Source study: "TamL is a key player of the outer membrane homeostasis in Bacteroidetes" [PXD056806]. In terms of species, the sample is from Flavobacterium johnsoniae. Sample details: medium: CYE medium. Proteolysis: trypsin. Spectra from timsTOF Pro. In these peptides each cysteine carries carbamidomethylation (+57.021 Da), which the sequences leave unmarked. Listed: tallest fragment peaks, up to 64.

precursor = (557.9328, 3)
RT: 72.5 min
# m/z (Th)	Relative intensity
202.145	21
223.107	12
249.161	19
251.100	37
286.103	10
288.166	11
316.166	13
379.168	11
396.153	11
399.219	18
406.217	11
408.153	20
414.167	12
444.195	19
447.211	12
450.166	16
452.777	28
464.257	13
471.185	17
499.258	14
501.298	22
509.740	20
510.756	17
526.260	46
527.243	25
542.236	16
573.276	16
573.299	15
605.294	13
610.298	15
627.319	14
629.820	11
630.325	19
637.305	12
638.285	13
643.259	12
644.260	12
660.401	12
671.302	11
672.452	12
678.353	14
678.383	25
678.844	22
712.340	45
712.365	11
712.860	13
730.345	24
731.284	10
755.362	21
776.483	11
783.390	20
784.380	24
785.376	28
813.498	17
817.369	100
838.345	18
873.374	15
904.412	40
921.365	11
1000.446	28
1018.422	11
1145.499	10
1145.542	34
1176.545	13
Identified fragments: y_6 (817.369); y_7 (904.412); b_2 (251.100); y_10 (1145.542); y_8-NH3 (1000.446); b_4 (527.243); y_5 (730.345); y_7-NH3 2+ (444.195); y_10 2+ (573.276); a_4 (499.258); y_2-NH3 (316.166); a_2 (223.107); b_3 (414.167); b_6-H2O (637.305); b_3-H2O (396.153); y_11 2+ (629.820)
Candidate peptides:
1) YSYLGAISSEMHWK	uncertain
2) YSYLGALSSEMHWK	uncertain
Mass alone cannot separate the I and L versions.
Observed mass: 1670.777 Da